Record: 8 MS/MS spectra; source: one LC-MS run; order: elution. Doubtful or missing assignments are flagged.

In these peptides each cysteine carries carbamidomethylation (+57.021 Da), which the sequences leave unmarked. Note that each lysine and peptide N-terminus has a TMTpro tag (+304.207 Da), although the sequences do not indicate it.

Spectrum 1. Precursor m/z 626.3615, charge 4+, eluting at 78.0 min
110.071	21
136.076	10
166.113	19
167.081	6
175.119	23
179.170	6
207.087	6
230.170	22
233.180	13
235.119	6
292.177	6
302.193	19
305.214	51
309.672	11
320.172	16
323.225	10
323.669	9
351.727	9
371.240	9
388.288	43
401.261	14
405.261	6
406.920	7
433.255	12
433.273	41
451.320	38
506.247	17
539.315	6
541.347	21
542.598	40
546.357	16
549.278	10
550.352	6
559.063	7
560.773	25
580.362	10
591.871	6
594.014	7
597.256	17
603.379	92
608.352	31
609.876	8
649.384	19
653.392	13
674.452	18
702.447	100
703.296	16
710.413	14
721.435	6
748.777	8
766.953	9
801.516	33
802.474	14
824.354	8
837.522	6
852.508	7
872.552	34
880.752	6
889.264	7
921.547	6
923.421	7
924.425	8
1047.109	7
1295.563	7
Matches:
* QLGVVALNSHKS(+79.97)EK (firm)
Calculated monoisotopic mass: 2501.4189 Da
From protein: Ubinuclein-2 (UBN2, Q6ZU65)
Precursor neutral mass: 2501.417 Da
Interpreted peaks:
110.071	21	imm H
136.076	10	none
166.113	19	none
167.081	6	none
175.119	23	none
179.170	6	none
207.087	6	none
230.170	22	none
233.180	13	none
235.119	6	none
292.177	6	none
302.193	19	none
305.214	51	tag ion
309.672	11	none
320.172	16	none
323.225	10	none
323.669	9	none
351.727	9	none
371.240	9	none
388.288	43	none
401.261	14	none
405.261	6	none
406.920	7	none
433.255	12	none
433.273	41	b1
451.320	38	y1
506.247	17	none
539.315	6	none
541.347	21	y4-H3PO4 2+
542.598	40	none
546.357	16	b2
549.278	10	none
550.352	6	none
559.063	7	none
560.773	25	none
580.362	10	y2
591.871	6	none
594.014	7	none
597.256	17	none
603.379	92	b3
608.352	31	none
609.876	8	y5-H3PO4 2+
649.384	19	y3-H3PO4
653.392	13	none
674.452	18	a4
702.447	100	b4
703.296	16	none
710.413	14	y7-H3PO4 2+
721.435	6	none
748.777	8	none
766.953	9	y8-H3PO4 2+
801.516	33	b5
802.474	14	y9-H3PO4 2+
824.354	8	none
837.522	6	none
852.508	7	none
872.552	34	b6
880.752	6	none
889.264	7	none
921.547	6	none
923.421	7	none
924.425	8	none
1047.109	7	none
1295.563	7	none

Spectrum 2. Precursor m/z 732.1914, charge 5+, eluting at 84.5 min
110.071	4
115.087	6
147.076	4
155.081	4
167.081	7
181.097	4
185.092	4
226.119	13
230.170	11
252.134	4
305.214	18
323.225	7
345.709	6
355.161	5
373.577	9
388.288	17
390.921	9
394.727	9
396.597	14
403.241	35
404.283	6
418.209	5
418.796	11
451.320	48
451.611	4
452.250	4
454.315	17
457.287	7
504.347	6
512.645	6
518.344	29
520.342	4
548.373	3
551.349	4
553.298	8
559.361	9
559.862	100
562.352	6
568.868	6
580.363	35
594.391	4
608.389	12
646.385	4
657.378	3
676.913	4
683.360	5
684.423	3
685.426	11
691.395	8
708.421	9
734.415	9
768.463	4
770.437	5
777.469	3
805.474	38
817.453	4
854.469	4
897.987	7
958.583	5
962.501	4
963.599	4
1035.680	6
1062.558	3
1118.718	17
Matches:
* VKAQT(+79.97)PPGPSLSGSKS(+79.97)PCPQEK (fair)
* VKAQT(+79.97)PPGPSLSGS(+79.97)KSPCPQEK (speculative)
The peaks do not settle the modification site.
From protein: Serine/arginine repetitive matrix protein 2 (SRRM2, Q9UQ35)
Precursor neutral mass: 3655.921 Da
Interpreted peaks (best match):
110.071	4	none
115.087	6	none
147.076	4	none
155.081	4	internal PG
167.081	7	internal PS-H2O
181.097	4	none
185.092	4	internal PS
226.119	13	internal PQ
230.170	11	none
252.134	4	internal PPG
305.214	18	tag ion
323.225	7	none
345.709	6	y3-H2O 2+
355.161	5	internal PQE
373.577	9	none
388.288	17	none
390.921	9	none
394.727	9	y4-NH3 2+
396.597	14	none
403.241	35	y4 2+
404.283	6	b1
418.209	5	none
418.796	11	b2 2+
451.320	48	y1
451.611	4	none
452.250	4	internal PGPSL
454.315	17	b3 2+
457.287	7	none
504.347	6	internal KA
512.645	6	none
518.344	29	b4 2+
520.342	4	internal SK
548.373	3	none
551.349	4	none
553.298	8	none
559.361	9	none
559.862	100	b5-H3PO4 2+
562.352	6	y2-H2O
568.868	6	none
580.363	35	y2
594.391	4	none
608.389	12	b6-H3PO4 2+
646.385	4	none
657.378	3	b6 2+
676.913	4	none
683.360	5	none
684.423	3	none
685.426	11	b8-H3PO4 2+
691.395	8	y3-NH3
708.421	9	y3
734.415	9	b8 2+
768.463	4	none
770.437	5	none
777.469	3	b10-H3PO4 2+
805.474	38	y4
817.453	4	b10-H2O 2+
854.469	4	y10-H3PO4 2+
897.987	7	y11-H3PO4 2+
958.583	5	none
962.501	4	none
963.599	4	none
1035.680	6	b4
1062.558	3	y6
1118.718	17	b5-H3PO4

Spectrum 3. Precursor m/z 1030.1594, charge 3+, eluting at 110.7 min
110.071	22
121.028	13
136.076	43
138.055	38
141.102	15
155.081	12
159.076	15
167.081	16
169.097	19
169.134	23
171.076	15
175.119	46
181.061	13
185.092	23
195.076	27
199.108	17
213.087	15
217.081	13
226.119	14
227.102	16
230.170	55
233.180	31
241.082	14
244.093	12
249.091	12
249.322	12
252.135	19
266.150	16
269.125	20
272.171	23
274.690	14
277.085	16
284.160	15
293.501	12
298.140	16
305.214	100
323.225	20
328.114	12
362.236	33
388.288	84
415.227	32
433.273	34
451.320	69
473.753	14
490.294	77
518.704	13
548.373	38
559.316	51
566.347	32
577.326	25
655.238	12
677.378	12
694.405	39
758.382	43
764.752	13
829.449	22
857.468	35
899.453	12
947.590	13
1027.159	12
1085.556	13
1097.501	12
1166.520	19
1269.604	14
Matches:
* QGSPDQVS(+79.97)PVSEM(+15.99)TSTSLYQDK (tentative)
* QGS(+79.97)PDQVSPVSEM(+15.99)TSTSLYQDK (speculative)
The peaks do not settle the modification site.
Precursor neutral mass: 3087.456 Da
Interpreted peaks (best match):
110.071	22	none
121.028	13	none
136.076	43	imm Y
138.055	38	none
141.102	15	none
155.081	12	none
159.076	15	none
167.081	16	none
169.097	19	none
169.134	23	none
171.076	15	none
175.119	46	none
181.061	13	none
185.092	23	none
195.076	27	none
199.108	17	none
213.087	15	none
217.081	13	none
226.119	14	none
227.102	16	none
230.170	55	none
233.180	31	none
241.082	14	none
244.093	12	none
249.091	12	none
249.322	12	none
252.135	19	none
266.150	16	internal PVS-H2O
269.125	20	none
272.171	23	none
274.690	14	none
277.085	16	none
284.160	15	internal PVS
293.501	12	none
298.140	16	none
305.214	100	tag ion
323.225	20	none
328.114	12	none
362.236	33	none
388.288	84	none
415.227	32	none
433.273	34	b1
451.320	69	y1
473.753	14	none
490.294	77	b2
518.704	13	none
548.373	38	none
559.316	51	b3-H2O
566.347	32	y2
577.326	25	b3
655.238	12	none
677.378	12	y3-NH3
694.405	39	y3
758.382	43	none
764.752	13	none
829.449	22	none
857.468	35	y4
899.453	12	b6-H2O
947.590	13	none
1027.159	12	none
1085.556	13	b8-H3PO4
1097.501	12	none
1166.520	19	none
1269.604	14	none

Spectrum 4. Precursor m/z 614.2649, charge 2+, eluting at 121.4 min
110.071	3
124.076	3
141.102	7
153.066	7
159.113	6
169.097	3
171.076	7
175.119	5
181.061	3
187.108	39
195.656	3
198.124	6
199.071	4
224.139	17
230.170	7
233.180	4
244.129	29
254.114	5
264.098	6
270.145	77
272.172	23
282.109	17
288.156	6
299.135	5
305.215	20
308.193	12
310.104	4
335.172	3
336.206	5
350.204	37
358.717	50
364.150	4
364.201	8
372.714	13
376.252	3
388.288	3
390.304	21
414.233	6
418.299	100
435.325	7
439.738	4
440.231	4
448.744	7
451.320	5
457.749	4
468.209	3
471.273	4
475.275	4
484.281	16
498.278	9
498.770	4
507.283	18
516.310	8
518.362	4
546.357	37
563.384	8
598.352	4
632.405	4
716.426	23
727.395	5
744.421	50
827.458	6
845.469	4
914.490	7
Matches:
* LQS(+79.97)ETS(+79.97)V (good)
Calculated monoisotopic mass: 1226.5158 Da
Precursor neutral mass: 1226.515 Da
Interpreted peaks:
110.071	3	none
124.076	3	none
141.102	7	none
153.066	7	none
159.113	6	none
169.097	3	none
171.076	7	none
175.119	5	none
181.061	3	none
187.108	39	y2-H3PO4
195.656	3	none
198.124	6	none
199.071	4	none
224.139	17	none
230.170	7	none
233.180	4	none
244.129	29	none
254.114	5	none
264.098	6	none
270.145	77	none
272.172	23	none
282.109	17	none
288.156	6	y3-H3PO4
299.135	5	none
305.215	20	tag ion
308.193	12	none
310.104	4	none
335.172	3	none
336.206	5	none
350.204	37	none
358.717	50	none
364.150	4	none
364.201	8	none
372.714	13	none
376.252	3	none
388.288	3	none
390.304	21	a1
414.233	6	none
418.299	100	b1
435.325	7	none
439.738	4	none
440.231	4	none
448.744	7	none
451.320	5	none
457.749	4	none
468.209	3	none
471.273	4	none
475.275	4	none
484.281	16	none
498.278	9	none
498.770	4	none
507.283	18	none
516.310	8	none
518.362	4	a2
546.357	37	b2
563.384	8	none
598.352	4	none
632.405	4	none
716.426	23	none
727.395	5	none
744.421	50	b4-H3PO4
827.458	6	none
845.469	4	b5-H3PO4
914.490	7	none

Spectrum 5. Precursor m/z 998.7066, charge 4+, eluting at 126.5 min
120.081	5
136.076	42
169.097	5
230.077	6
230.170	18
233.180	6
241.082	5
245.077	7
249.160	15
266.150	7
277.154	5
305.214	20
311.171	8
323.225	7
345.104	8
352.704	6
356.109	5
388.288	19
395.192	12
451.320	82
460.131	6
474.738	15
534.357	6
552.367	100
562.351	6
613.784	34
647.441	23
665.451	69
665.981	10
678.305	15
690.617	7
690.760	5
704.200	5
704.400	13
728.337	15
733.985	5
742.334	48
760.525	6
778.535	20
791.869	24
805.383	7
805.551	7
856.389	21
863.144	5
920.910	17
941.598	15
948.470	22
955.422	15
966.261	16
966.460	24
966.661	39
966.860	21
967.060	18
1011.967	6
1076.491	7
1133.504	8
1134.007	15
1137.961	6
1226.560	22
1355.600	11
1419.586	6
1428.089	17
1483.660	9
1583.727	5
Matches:
* RQDEDYDEQVEES(+79.97)LQDEDDNDVYILTK (firm)
Calculated monoisotopic mass: 3990.8029 Da
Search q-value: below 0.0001
From protein: Importin-5 (IPO5, O00410)
Precursor neutral mass: 3990.797 Da
Interpreted peaks:
120.081	5	none
136.076	42	imm Y
169.097	5	none
230.077	6	internal DN
230.170	18	none
233.180	6	none
241.082	5	none
245.077	7	internal DE
249.160	15	internal YI-CO
266.150	7	none
277.154	5	internal YI
305.214	20	tag ion
311.171	8	none
323.225	7	none
345.104	8	internal DDN
352.704	6	b3 2+
356.109	5	none
388.288	19	none
395.192	12	none
451.320	82	y1
460.131	6	internal DDND
474.738	15	b5 2+
534.357	6	y2-H2O
552.367	100	y2
562.351	6	none
613.784	34	b7 2+
647.441	23	y3-H2O
665.451	69	y3
665.981	10	none
678.305	15	b8 2+
690.617	7	none
690.760	5	none
704.200	5	none
704.400	13	b3
728.337	15	none
733.985	5	none
742.334	48	b9 2+
760.525	6	y4-H2O
778.535	20	y4
791.869	24	b10 2+
805.383	7	none
805.551	7	none
856.389	21	b11 2+
863.144	5	none
920.910	17	b12 2+
941.598	15	y5
948.470	22	b5
955.422	15	b13-H3PO4 2+
966.261	16	none
966.460	24	none
966.661	39	none
966.860	21	none
967.060	18	none
1011.967	6	b14-H3PO4 2+
1076.491	7	none
1133.504	8	b16-H3PO4 2+
1134.007	15	b16-H3PO4 2+ isotope
1137.961	6	none
1226.560	22	b7
1355.600	11	b8
1419.586	6	none
1428.089	17	none
1483.660	9	b9
1583.727	5	none

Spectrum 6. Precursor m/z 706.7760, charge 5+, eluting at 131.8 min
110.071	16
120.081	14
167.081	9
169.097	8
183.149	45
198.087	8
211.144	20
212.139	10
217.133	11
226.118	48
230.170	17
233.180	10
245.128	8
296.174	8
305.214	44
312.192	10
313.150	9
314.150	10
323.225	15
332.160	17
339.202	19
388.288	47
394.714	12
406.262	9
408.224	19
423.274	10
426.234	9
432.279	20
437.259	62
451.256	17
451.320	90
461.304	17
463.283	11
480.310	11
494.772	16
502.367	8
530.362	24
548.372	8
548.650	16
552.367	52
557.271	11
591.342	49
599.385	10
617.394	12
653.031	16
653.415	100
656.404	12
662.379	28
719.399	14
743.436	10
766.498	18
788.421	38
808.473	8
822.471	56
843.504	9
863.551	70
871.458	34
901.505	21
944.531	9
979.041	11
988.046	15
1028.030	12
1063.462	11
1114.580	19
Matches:
* TGQAGS(+79.97)LSGS(+79.97)PKPFSPQLSAPITTK (good)
* TGQAGS(+79.97)LSGSPKPFS(+79.97)PQLSAPITTK (speculative)
The peaks do not settle the modification site.
Calculated monoisotopic mass: 3528.8452 Da
From protein: MYND-type zinc finger-containing chromatin reader ZMYND8 (ZMYND8, Q9ULU4)
Precursor neutral mass: 3528.844 Da
Interpreted peaks (best match):
110.071	16	none
120.081	14	imm F
167.081	9	none
169.097	8	internal AP
183.149	45	internal PI-CO
198.087	8	none
211.144	20	internal PI
212.139	10	none
217.133	11	internal PF-CO
226.118	48	internal PQ
230.170	17	none
233.180	10	none
245.128	8	internal PF
296.174	8	none
305.214	44	tag ion
312.192	10	internal PIT
313.150	9	internal SPQ
314.150	10	internal PFS-H2O
323.225	15	none
332.160	17	internal PFS
339.202	19	internal PQL
388.288	47	none
394.714	12	none
406.262	9	b1
408.224	19	none
423.274	10	y5-H2O 2+
426.234	9	internal SPQL
432.279	20	y5 2+
437.259	62	none
451.256	17	none
451.320	90	y1
461.304	17	none
463.283	11	b2
480.310	11	none
494.772	16	none
502.367	8	internal PK-CO
530.362	24	internal PK
548.372	8	none
548.650	16	none
552.367	52	y2
557.271	11	internal PFSPQ
591.342	49	b3
599.385	10	none
617.394	12	none
653.031	16	none
653.415	100	y3
656.404	12	none
662.379	28	b4
719.399	14	b5
743.436	10	none
766.498	18	y4
788.421	38	b6-H3PO4
808.473	8	none
822.471	56	none
843.504	9	none
863.551	70	y5
871.458	34	b12-H3PO4 2+
901.505	21	b7-H3PO4
944.531	9	none
979.041	11	none
988.046	15	none
1028.030	12	none
1063.462	11	none
1114.580	19	none

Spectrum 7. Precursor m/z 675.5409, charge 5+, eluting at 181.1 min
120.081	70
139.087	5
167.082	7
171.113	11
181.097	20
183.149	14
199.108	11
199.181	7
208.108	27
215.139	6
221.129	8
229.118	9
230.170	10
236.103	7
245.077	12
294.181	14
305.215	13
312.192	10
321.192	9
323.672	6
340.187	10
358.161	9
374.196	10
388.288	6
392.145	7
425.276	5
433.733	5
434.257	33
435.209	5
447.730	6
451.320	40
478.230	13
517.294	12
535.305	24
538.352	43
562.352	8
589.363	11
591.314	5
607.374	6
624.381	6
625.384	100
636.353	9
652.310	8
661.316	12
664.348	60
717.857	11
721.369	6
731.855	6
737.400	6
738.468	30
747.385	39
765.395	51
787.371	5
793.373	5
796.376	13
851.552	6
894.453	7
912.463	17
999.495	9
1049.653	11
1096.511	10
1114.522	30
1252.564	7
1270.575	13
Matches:
* ETETFSDSS(+79.97)PIEIIDEFPTLISSK (fair)
* ETETFSDS(+79.97)SPIEIIDEFPTLISSK (speculative)
The peaks do not settle the modification site.
From protein: Reticulon-4 (RTN4, Q9NQC3)
Precursor neutral mass: 3372.668 Da
Interpreted peaks (best match):
120.081	70	imm F
139.087	5	none
167.082	7	none
171.113	11	internal PT-CO
181.097	20	internal PT-H2O
183.149	14	none
199.108	11	internal PT
199.181	7	none
208.108	27	none
215.139	6	internal TL
221.129	8	none
229.118	9	internal ID
230.170	10	none
236.103	7	none
245.077	12	internal DE
294.181	14	internal PTL-H2O
305.215	13	tag ion
312.192	10	internal PTL
321.192	9	none
323.672	6	none
340.187	10	internal PIE
358.161	9	internal IDE
374.196	10	none
388.288	6	none
392.145	7	internal DEF
425.276	5	internal PTLI
433.733	5	none
434.257	33	b1
435.209	5	none
447.730	6	none
451.320	40	y1
478.230	13	none
517.294	12	b2-H2O
535.305	24	b2
538.352	43	y2
562.352	8	none
589.363	11	none
591.314	5	none
607.374	6	y3-H2O
624.381	6	none
625.384	100	y3
636.353	9	a3
652.310	8	none
661.316	12	none
664.348	60	b3
717.857	11	none
721.369	6	none
731.855	6	none
737.400	6	a4
738.468	30	y4
747.385	39	b4-H2O
765.395	51	b4
787.371	5	none
793.373	5	none
796.376	13	none
851.552	6	y5
894.453	7	b5-H2O
912.463	17	b5
999.495	9	b6
1049.653	11	y7
1096.511	10	b7-H2O
1114.522	30	b7
1252.564	7	none
1270.575	13	b9-H3PO4

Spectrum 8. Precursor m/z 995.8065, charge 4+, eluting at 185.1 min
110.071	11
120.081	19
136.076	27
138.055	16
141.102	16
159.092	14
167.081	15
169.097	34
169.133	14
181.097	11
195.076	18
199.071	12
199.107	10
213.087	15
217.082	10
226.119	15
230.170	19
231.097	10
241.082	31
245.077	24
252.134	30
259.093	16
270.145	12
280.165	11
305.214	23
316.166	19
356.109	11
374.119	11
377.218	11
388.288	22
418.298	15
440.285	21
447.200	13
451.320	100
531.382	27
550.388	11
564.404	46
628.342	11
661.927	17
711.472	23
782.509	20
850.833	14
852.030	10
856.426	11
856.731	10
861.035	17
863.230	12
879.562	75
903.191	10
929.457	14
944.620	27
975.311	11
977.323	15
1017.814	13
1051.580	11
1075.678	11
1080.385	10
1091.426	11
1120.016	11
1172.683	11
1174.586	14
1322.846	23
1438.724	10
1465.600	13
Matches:
* RLGSLLPVLS(+79.97)PTSLPS(+79.97)PLPATLETPVPAFLK (tentative)
* RLGSLLPVLS(+79.97)PTSLPSPLPATLET(+79.97)PVPAFLK (speculative)
* RLGSLLPVLS(+79.97)PTSLPSPLPAT(+79.97)LETPVPAFLK (speculative)
The peaks do not settle the modification site.
From protein: Nestin (NES, P48681)
Precursor neutral mass: 3979.197 Da
Interpreted peaks (best match):
110.071	11	none
120.081	19	imm F
136.076	27	none
138.055	16	none
141.102	16	none
159.092	14	none
167.081	15	none
169.097	34	none
169.133	14	none
181.097	11	none
195.076	18	none
199.071	12	none
199.107	10	none
213.087	15	none
217.082	10	none
226.119	15	none
230.170	19	none
231.097	10	none
241.082	31	none
245.077	24	none
252.134	30	internal PAT-H2O
259.093	16	none
270.145	12	internal PAT
280.165	11	none
305.214	23	tag ion
316.166	19	internal PAF
356.109	11	none
374.119	11	none
377.218	11	none
388.288	22	none
418.298	15	none
440.285	21	y5 2+
447.200	13	none
451.320	100	y1
531.382	27	none
550.388	11	none
564.404	46	y2
628.342	11	none
661.927	17	b10-H3PO4 2+
711.472	23	y3
782.509	20	y4
850.833	14	none
852.030	10	none
856.426	11	none
856.731	10	none
861.035	17	b14-H3PO4 2+
863.230	12	none
879.562	75	y5
903.191	10	none
929.457	14	none
944.620	27	b6
975.311	11	none
977.323	15	none
1017.814	13	none
1051.580	11	none
1075.678	11	y7
1080.385	10	none
1091.426	11	none
1120.016	11	none
1172.683	11	none
1174.586	14	none
1322.846	23	b10-H3PO4
1438.724	10	none
1465.600	13	none

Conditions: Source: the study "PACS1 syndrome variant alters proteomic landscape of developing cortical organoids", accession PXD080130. Sample source (organism): Homo sapiens. Organoids were sonicated and digested with trypsin on S-Traps, then labelled in five TMTpro 16-plexes with a pooled reference channel. Peptides were split for high-pH reverse-phase fractionation (8 fractions) and Fe-NTA phosphopeptide enrichment (5 fractions), then analysed on an Orbitrap Fusion Lumos. Experimental condition: material: cortical organoids. The proteins were cleaved with trypsin. Acquisition: HCD on Orbitrap Fusion Lumos.